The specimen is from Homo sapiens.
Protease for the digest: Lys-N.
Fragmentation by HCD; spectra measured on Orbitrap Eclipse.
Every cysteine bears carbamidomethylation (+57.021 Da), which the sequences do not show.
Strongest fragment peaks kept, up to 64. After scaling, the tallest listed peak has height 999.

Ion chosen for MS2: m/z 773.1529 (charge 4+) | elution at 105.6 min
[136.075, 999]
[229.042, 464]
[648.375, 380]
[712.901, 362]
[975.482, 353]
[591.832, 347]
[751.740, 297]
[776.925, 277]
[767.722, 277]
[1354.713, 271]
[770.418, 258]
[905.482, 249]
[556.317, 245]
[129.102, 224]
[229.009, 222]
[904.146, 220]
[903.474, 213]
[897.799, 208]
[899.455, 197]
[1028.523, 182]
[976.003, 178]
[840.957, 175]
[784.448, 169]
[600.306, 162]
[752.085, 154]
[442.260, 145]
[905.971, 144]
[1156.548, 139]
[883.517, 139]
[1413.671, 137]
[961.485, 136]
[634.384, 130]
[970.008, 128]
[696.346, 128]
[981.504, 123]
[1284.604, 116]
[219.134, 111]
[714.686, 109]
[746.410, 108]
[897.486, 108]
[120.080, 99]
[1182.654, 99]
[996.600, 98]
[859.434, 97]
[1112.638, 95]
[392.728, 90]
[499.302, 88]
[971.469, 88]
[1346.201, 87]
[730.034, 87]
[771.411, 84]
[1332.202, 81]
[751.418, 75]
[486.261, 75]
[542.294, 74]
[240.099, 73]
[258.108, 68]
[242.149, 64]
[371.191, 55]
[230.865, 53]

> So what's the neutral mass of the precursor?
Subtract 1.00728 from the m/z and multiply the result by 4: 3088.582 Da.

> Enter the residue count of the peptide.
The peptide has 27 residues.

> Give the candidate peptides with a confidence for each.
KRTPMGIVLDALEQQEEGINRLTDYIS (prob. 0.99)

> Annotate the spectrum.
immonium Y 136.08; y2 219.13; int. EQ-H2O 240.10; int. EQ 258.11; int. LEQ 371.19; b7++ 392.73; b8++ 442.26; b10++ 556.32; b11++ 591.83; b12++ 648.38; y12-H2O++ 696.35; b13++ 712.90; b14++ 776.93; b7 784.45; b15++ 840.96; b8 883.52; b24+++ 903.47; b16++ 905.48; b17-NH3++ 961.49; b17++ 970.01; y8 981.50; b9 996.60; b11 1182.65; b24-NH3++ 1346.20; b24++ 1354.71

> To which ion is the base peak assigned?
m/z 136.075: immonium Y, the immonium ion of tyrosine.